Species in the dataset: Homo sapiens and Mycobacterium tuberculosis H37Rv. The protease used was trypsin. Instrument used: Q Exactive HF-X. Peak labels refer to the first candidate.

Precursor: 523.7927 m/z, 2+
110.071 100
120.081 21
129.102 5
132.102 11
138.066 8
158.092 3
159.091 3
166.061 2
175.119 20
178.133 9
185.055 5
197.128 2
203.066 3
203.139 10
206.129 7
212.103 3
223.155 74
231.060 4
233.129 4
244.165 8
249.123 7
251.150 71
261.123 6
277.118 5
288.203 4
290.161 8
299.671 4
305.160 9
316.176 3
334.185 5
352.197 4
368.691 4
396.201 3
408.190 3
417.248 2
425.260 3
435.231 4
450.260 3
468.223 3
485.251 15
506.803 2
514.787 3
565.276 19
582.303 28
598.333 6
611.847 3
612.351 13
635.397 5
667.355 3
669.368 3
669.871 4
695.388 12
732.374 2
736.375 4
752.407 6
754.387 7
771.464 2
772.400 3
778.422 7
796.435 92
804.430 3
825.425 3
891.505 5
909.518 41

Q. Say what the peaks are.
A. immonium H = 110.071 | immonium F = 120.081 | y_1-NH3 = 158.092 | y_1 = 175.119 | a_2 = 223.155 | internal PY-CO = 233.129 | b_2 = 251.150 | internal PY = 261.123 | y_2-NH3 = 305.160 | b_3-H2O = 334.185 | b_3 = 352.197 | internal PYF = 408.190 | y_3-NH3 = 468.223 | y_3 = 485.251 | p-H2O++ = 514.787 | y_4-NH3 = 565.276 | y_4 = 582.303 | y_5 = 695.388 | y_6-H2O = 778.422 | y_6 = 796.435 | y_7-H2O = 891.505 | y_7 = 909.518

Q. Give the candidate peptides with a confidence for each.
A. HLTIPYFR, high